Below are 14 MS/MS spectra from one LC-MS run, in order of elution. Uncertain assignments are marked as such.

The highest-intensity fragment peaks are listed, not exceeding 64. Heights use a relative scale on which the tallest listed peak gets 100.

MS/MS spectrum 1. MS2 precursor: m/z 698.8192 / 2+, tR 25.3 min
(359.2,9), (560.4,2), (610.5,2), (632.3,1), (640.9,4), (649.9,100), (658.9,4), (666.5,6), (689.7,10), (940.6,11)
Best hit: (+229.16)-GSGEEPAT(+79.97)PSR
Chance of being right: 0.85
Fragment assignments: {"y3": 359.2, "b4": 560.4, "y6-H3PO4": 610.5, "b8-H3PO4": 940.6, "precursor-H3PO4^2": 649.9}

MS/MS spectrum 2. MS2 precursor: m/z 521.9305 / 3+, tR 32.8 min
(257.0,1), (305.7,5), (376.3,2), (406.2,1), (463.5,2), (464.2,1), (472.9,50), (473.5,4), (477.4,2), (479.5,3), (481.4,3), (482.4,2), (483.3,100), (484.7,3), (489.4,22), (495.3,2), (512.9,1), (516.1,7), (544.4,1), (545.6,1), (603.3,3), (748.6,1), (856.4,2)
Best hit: (+229.16)-AAAC(+57.02)PSS(+79.97)PHK(+229.16)
Chance of being right: 0.70
Next best: (+229.16)-AAAC(+57.02)PS(+79.97)SPHK(+229.16) - 0.20
The peaks do not settle the modification site.
Fragment assignments (first sequence): {"y3^2": 305.7, "y6^2": 481.4, "b4": 603.3, "b7-H3PO4": 856.4, "precursor-H3PO4^3": 489.4, "precursor-H2O^3": 516.1}

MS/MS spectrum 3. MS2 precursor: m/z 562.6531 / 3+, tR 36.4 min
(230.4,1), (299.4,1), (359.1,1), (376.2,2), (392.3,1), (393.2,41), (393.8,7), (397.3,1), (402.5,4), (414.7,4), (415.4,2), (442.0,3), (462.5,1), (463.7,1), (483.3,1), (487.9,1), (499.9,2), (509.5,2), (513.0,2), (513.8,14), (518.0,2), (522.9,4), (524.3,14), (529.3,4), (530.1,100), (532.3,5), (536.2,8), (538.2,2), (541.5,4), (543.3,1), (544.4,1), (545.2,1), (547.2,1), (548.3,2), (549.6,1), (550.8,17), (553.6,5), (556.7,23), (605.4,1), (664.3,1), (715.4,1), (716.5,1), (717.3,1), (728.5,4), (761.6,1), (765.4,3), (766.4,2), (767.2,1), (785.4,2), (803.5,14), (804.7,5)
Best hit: (+229.16)-EK(+229.16)S(+79.97)PTTQK(+229.16)
Chance of being right: 0.80
Next best: (+229.16)-EK(+229.16)SPT(+79.97)TQK(+229.16) - 0.15
The peaks do not settle the modification site.
Fragment assignments (first sequence): {"y5": 803.5, "y5^2": 402.5, "b5^2": 541.5, "b5-H2O^2": 532.3, "b3-H3PO4^2 or y5-H2O^2": 393.2, "precursor-H3PO4^3": 530.1, "precursor-H2O^3": 556.7}

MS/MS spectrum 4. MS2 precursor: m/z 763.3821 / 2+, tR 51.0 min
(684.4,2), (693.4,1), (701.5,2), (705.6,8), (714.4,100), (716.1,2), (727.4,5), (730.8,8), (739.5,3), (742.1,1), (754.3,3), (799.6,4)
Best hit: (+229.16)-SIS(+79.97)SDGRPLER
Chance of being right: 0.20
Next best: (+229.16)-S(+79.97)ISSDGRPLER - 0.20; (+229.16)-SISS(+79.97)DGRPLER - 0.20
The peaks do not settle the modification site.
Fragment assignments (first sequence): {"y6": 727.4, "b5-H3PO4": 701.5, "precursor-H3PO4^2": 714.4, "precursor-H2O^2": 754.3}

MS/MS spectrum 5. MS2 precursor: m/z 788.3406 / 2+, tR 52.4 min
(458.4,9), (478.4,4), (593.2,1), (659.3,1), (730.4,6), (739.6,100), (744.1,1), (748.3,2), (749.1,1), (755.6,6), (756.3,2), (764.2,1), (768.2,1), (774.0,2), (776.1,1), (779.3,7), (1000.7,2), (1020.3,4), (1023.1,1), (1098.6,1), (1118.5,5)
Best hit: (+229.16)-LDGET(+79.97)ASDSESR
Chance of being right: 0.45
Next best: (+229.16)-LDGETAS(+79.97)DSESR - 0.45
The peaks do not settle the modification site.
Fragment assignments (first sequence): {"y4": 478.4, "y10": 1118.5, "b2": 458.4, "b8": 1098.6, "b8-H3PO4": 1000.7, "precursor-H3PO4^2": 739.6, "precursor-H2O^2": 779.3}

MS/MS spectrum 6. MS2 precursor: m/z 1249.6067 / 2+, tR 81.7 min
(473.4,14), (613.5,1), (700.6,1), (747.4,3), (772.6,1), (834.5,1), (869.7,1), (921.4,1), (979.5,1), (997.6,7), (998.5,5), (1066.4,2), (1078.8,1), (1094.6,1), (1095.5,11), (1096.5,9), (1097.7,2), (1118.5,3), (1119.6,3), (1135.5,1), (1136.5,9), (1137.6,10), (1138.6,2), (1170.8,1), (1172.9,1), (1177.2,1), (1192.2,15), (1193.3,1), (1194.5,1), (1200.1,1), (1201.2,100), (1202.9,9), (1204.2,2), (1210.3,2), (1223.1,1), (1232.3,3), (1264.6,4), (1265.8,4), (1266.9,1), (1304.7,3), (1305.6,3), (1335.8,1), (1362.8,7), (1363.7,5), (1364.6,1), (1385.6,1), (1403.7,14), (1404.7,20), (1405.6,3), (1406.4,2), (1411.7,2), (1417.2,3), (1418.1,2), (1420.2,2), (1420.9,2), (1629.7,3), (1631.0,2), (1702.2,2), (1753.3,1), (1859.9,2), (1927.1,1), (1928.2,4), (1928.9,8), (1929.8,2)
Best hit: (+229.16)-AETSESSGSAPAVPEASAS(+79.97)PK(+229.16)
Chance of being right: 0.95
Next best: (+229.16)-AETSESSGSAPAVPEAS(+79.97)ASPK(+229.16) - 0.05
The peaks do not settle the modification site.
Fragment assignments (first sequence): {"y2": 473.4, "y7": 998.5, "y8": 1095.5, "y11": 1362.8, "b5": 747.4, "b10": 1136.5, "b12": 1304.7, "b13": 1403.7, "b15": 1629.7, "y4-H3PO4": 613.5, "y8-H3PO4": 997.6, "y11-H3PO4": 1264.6, "y12-H3PO4": 1335.8, "b10-H2O": 1118.5, "y8 13C": 1096.5, "b10-H2O 13C": 1119.6, "b12 13C": 1305.6, "y11 13C": 1363.7}

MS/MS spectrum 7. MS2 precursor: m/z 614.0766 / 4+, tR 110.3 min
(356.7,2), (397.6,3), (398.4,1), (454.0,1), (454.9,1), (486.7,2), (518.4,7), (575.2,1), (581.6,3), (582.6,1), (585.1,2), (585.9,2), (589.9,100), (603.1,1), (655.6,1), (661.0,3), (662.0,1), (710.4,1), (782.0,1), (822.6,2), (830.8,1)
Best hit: (+229.16)-VAAGHELQPLAIVDQRPS(+79.97)SR
Chance of being right: 0.45
Next best: (+229.16)-VAAGHELQPLAIVDQRPSS(+79.97)R - 0.45
The peaks do not settle the modification site.
Fragment assignments (first sequence): {"b8^2": 518.4, "b14^2": 822.6, "y6-H3PO4^2": 356.7, "y12-H3PO4^2": 661.0, "precursor-H3PO4^4": 589.9}

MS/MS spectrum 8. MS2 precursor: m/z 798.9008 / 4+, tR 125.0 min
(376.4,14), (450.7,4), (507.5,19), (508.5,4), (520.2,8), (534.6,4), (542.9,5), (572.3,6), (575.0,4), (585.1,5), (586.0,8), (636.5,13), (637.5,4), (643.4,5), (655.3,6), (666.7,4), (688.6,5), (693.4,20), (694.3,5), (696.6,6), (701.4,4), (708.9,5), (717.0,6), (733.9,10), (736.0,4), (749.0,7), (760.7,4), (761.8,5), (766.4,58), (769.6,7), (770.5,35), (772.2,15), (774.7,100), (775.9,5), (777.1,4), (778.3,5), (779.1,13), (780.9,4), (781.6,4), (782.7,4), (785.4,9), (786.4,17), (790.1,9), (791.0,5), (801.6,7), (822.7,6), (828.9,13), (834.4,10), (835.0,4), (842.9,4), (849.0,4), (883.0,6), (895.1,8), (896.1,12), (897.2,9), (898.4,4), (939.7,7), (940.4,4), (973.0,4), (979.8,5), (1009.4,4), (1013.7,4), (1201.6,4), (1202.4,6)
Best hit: (+229.16)-K(+229.16)IAELEEERSQGS(+79.97)TSNSDWMK(+229.16)
Chance of being right: 0.30
Next best: (+229.16)-K(+229.16)IAELEEERSQGSTS(+79.97)NSDWMK(+229.16) - 0.30; (+229.16)-K(+229.16)IAELEEERSQGST(+79.97)SNSDWMK(+229.16) - 0.15; (+229.16)-K(+229.16)IAELEEERSQGSTSNS(+79.97)DWMK(+229.16) - 0.10
The peaks do not settle the modification site.
Fragment assignments (first sequence): {"y1": 376.4, "y3": 693.4, "y6": 1009.4, "b5": 1013.7, "b7^2": 636.5, "b9^2": 779.1, "b10^2": 822.7, "b18^3": 834.4, "y11-H2O^2": 766.4, "b18-H3PO4^2": 1201.6, "y2 or b5^2": 507.5, "precursor-H3PO4^4": 774.7, "y3 13C": 694.3}

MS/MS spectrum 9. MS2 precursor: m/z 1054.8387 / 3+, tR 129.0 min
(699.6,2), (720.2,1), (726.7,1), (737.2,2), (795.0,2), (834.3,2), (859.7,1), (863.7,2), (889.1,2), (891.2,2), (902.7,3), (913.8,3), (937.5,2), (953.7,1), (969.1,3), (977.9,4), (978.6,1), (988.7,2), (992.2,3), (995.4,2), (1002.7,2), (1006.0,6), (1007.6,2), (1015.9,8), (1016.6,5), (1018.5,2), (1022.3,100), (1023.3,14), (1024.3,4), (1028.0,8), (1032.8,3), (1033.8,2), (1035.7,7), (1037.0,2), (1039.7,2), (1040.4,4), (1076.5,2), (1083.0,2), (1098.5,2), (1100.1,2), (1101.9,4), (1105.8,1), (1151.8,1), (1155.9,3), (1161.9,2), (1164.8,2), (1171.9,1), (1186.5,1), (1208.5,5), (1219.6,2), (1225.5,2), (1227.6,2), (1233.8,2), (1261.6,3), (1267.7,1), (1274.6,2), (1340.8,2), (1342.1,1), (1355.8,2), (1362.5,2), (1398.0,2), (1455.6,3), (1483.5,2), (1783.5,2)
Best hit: (+229.16)-AFYGS(+79.97)EEDEAK(+229.16)GPGSEEAATAALPAR
Chance of being right: 0.95
Fragment assignments: {"y17^2": 913.8, "y19^2": 1035.7, "y20^2": 1100.1, "b8": 1208.5, "y18-H2O^2": 969.1, "y23-H3PO4^2": 1227.6, "b5-H3PO4": 737.2, "b7-H3PO4": 995.4, "b11-H3PO4^2": 834.3, "precursor-H3PO4^3": 1022.3}

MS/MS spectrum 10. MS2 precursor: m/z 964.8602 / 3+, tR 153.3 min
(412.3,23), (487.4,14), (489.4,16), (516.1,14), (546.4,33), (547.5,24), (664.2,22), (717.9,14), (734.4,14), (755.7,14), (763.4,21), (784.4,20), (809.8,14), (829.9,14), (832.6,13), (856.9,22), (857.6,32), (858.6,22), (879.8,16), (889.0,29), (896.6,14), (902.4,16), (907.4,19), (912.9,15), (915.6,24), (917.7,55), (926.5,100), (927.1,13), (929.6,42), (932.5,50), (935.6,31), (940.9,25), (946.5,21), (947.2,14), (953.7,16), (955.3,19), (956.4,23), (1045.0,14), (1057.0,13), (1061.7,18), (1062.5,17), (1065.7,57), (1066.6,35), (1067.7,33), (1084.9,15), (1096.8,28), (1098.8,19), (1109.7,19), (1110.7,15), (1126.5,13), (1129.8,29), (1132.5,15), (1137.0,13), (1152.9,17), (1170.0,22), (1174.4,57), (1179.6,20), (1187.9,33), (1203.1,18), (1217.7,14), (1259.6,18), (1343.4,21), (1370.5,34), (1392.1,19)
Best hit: (+229.16)-GSLPPAALEPQTT(+79.97)VIHNPVDGIK(+229.16)
Chance of being right: 0.55
Next best: (+229.16)-GSLPPAALEPQT(+79.97)TVIHNPVDGIK(+229.16) - 0.40
The peaks do not settle the modification site.
Fragment assignments (first sequence): {"y2": 489.4, "y3": 546.4, "y6": 857.6, "b3": 487.4, "b9": 1065.7, "b20^2": 1174.4, "b6-H2O": 734.4, "precursor-H3PO4^3": 932.5, "y6 13C": 858.6, "b9 13C": 1066.6}

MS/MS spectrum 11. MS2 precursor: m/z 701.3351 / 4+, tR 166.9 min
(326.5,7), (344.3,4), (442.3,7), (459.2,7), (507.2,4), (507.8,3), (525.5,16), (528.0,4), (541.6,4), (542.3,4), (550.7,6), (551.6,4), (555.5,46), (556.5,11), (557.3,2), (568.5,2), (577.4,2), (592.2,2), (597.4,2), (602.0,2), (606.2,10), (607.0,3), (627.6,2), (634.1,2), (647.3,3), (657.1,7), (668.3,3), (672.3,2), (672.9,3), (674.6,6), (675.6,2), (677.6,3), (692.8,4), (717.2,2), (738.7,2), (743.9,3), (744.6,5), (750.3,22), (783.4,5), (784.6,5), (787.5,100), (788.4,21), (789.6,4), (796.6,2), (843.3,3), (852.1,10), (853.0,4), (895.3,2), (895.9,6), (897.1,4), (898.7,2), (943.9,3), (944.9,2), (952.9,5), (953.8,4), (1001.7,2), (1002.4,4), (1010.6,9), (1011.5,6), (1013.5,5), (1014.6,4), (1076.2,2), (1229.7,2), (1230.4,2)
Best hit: (+229.16)-LVLPMDDSEPALNS(+79.97)LDDTRHSPA
Chance of being right: 0.55
Next best: (+229.16)-LVLPMDDSEPALNSLDDTRHS(+79.97)PA - 0.40
The peaks do not settle the modification site.
Fragment assignments (first sequence): {"y6": 668.3, "y14^2": 787.5, "y14^3": 525.5, "y15^2": 852.1, "y16^2": 895.3, "y20^3": 750.3, "y22^2": 1230.4, "b2": 442.3, "b3": 555.5, "b6": 898.7, "b7": 1013.5, "b9": 1229.7, "b16^2 or y18^2": 1010.6, "b3 13C": 556.5, "b7 13C": 1014.6}

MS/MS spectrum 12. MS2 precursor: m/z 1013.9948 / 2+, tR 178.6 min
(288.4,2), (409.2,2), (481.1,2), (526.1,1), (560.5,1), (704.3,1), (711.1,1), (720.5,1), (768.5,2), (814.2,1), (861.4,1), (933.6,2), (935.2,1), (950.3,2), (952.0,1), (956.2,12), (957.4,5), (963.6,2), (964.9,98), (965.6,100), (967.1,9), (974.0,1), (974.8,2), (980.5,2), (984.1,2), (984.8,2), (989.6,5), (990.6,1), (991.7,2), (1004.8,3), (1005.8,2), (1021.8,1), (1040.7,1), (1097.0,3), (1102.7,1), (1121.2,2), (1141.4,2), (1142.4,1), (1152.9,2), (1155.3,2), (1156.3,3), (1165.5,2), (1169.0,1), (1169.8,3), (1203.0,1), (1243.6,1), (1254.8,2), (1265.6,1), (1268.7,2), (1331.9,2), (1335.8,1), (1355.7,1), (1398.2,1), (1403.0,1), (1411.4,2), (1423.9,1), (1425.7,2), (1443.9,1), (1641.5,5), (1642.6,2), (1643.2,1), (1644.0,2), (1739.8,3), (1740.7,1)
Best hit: (+229.16)-YLGQGLQYGS(+79.97)FTDLR
Chance of being right: 0.50
Next best: (+229.16)-YLGQGLQYGSFT(+79.97)DLR - 0.45
The peaks do not settle the modification site.
Fragment assignments (first sequence): {"y2": 288.4, "b7": 989.6, "b13": 1739.8, "y13-H3PO4": 1423.9, "precursor-H3PO4^2": 964.9, "b7 13C": 990.6, "b13 13C": 1740.7}

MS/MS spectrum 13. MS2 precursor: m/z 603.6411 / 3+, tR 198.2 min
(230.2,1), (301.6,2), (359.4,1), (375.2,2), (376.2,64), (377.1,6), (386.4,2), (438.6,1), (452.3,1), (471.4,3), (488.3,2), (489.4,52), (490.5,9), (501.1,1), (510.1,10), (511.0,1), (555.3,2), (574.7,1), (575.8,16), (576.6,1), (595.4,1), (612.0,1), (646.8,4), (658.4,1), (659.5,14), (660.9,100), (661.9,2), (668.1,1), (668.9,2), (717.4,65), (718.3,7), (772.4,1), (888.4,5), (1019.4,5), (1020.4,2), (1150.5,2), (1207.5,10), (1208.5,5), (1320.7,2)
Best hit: (+229.16)-ASS(+79.97)FADMMGILK(+229.16)
Chance of being right: 0.55
Next best: (+229.16)-AS(+79.97)SFADMMGILK(+229.16) - 0.45
The peaks do not settle the modification site.
Fragment assignments (first sequence): {"y1": 376.2, "y2": 489.4, "y4": 659.5, "b3": 555.3, "b6": 888.4, "b7": 1019.4, "b8": 1150.5, "b8^2": 575.8, "b9": 1207.5, "b10^2": 660.9, "b11^2": 717.4, "y2-H2O": 471.4, "b7^2 or y7-H2O^2": 510.1, "y1 13C": 377.1, "y2 13C": 490.5, "b7 13C": 1020.4, "b9 13C": 1208.5}

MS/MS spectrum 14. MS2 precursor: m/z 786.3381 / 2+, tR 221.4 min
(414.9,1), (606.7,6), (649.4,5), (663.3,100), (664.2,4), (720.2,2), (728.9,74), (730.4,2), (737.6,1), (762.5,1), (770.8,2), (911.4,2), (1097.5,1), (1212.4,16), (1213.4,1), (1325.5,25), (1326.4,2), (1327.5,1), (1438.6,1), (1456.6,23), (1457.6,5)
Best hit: (+229.16)-GFSY(+79.97)FGEDLMP
Chance of being right: 0.90
Next best: (+229.16)-GFS(+79.97)YFGEDLMP - 0.05
The peaks do not settle the modification site.
Fragment assignments (first sequence): {"b5": 911.4, "b8": 1212.4, "b9": 1325.5, "b10": 1456.6, "b10-H2O": 1438.6, "b8 13C": 1213.4, "b9 13C": 1326.4, "b10 13C": 1457.6}

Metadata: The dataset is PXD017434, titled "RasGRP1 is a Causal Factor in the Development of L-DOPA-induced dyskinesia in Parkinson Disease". The sample is from Mus musculus. Proteolytic enzyme: trypsin. Tandem mass spectra were obtained on Orbitrap Fusion by means of CID fragmentation. MS2 resolution: low (0.5 m/z tolerance).